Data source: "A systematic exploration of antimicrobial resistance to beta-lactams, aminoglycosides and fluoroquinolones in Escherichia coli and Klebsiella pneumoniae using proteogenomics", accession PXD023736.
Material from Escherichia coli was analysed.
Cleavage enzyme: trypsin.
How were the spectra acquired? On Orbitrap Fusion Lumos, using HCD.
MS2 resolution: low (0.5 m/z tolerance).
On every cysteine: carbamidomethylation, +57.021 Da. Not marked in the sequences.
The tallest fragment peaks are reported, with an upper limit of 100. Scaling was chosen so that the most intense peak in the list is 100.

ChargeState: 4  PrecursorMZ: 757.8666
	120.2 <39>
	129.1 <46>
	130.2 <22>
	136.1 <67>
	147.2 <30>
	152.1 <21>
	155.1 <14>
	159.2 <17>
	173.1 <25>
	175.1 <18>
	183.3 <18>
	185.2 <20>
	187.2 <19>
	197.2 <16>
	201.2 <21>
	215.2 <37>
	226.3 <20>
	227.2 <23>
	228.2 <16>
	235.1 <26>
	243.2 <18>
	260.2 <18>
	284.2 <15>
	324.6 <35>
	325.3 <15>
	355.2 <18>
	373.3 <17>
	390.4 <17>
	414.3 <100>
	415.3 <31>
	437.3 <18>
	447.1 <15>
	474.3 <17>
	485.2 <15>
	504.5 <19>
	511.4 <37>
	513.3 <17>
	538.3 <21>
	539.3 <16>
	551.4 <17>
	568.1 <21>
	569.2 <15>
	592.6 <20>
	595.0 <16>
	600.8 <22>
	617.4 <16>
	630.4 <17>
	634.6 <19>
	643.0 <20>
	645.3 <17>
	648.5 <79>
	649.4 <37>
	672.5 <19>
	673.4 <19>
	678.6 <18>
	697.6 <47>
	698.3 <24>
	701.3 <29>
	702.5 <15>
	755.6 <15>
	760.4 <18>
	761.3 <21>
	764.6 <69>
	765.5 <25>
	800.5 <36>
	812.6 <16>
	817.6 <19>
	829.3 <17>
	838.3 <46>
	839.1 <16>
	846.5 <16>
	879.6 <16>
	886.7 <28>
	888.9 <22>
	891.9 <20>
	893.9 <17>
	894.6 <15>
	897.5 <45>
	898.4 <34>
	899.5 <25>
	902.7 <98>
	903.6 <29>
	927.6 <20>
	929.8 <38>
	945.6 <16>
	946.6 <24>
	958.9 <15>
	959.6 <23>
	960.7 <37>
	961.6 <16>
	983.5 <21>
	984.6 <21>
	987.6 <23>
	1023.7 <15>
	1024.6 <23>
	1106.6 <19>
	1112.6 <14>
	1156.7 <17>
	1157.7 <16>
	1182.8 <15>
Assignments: 147.2 [y1+], 260.2 [y2+], 414.3 [y4+], 551.4 [y5+], 648.5 [y6+], 983.5 [y9+], 1112.6 [y10+], 1106.6 [y18++], 226.3 [b2+], 355.2 [b3+], 817.6 [b7+], 764.6 [b12++], 838.3 [b13++], 902.7 [b14++], 1023.7 [b16++], 129.1 [y1-H2O+], 243.2 [y2-NH3+], 630.4 [y6-H2O+], 538.3 [b5-NH3+], 120.2 [Imm-F], 136.1 [Imm-Y], 415.3 [y4+ isotope], 649.4 [y6+ isotope]
Proposed peptide: KPESIFDYRFEDFEIEGYDPHPGIK
How sure: 99%
Mods: none
Molecular formula: C141H198N32O43
Calculated mass: 3027.4291 Da
Mass error: +2.7 ppm
Share of listed intensity explained: 34%
Bond coverage: 13 of 24
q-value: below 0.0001
Protein: Thymidylate synthase (thyA, P0A886)
Residues: 235-259
Organism: Escherichia coli
Neutral mass: 3027.437 Da